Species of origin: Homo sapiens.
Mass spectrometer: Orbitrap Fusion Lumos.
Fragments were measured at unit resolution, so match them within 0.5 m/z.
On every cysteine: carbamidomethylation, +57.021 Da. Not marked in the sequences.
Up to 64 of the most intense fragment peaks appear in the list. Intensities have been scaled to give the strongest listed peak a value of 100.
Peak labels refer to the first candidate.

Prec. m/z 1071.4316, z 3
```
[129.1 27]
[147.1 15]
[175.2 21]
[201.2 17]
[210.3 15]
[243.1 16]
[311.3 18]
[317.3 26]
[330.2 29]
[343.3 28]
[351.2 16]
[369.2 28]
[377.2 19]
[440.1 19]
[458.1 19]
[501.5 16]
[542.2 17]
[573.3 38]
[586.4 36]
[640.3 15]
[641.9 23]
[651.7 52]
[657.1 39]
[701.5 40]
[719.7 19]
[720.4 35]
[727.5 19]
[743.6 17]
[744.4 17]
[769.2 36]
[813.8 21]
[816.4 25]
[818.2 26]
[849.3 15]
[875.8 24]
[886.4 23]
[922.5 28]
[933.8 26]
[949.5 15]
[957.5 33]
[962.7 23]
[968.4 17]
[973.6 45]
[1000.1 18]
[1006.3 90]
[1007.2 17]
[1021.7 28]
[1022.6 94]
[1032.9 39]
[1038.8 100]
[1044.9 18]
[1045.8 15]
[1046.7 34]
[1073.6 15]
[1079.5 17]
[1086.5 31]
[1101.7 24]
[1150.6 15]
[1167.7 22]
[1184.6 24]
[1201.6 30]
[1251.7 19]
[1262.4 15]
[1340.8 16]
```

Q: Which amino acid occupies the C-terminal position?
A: R (arginine).

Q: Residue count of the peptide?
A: It has 30 residues.

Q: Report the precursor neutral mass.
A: Neutral mass = 3 × (m/z − 1.00728) = 3211.273 Da.

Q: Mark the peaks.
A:
175.2: y1 +R
317.3: y3 +AA
573.3: y6 +GAQ
701.5: y7 +K
816.4: y8 +D
1046.7: y10 +DD
769.2: y14^2
875.8: y16^2 +DV
1006.3: y18^2 +TC
586.4: b5
886.4: b9
957.5: b10 +A
1086.5: b11 +E
1201.6: b12 +D
651.7: b13^2 +T
641.9: y12-H3PO4^2
1079.5: y20-H3PO4^2
369.2: b3-H2O
640.3: b6-NH3
727.5: b7-NH3
1184.6: b12-NH3
1038.8: prec-H3PO4^3

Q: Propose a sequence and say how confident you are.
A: KEEQAASAAAEDTCDVGVS[Phospho]S[Phospho]DDDKGAQAAR [98%]

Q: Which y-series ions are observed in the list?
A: y1, y3, y6, y7, y8, y10, y14, y16 and y18.

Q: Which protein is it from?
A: Phosphatidate phosphatase LPIN2 (LPIN2, Q92539), residues 168 to 197.

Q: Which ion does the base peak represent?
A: At m/z 1038.8 the ion is prec-H3PO4^3, which denotes the whole peptide after loss of phosphoric acid.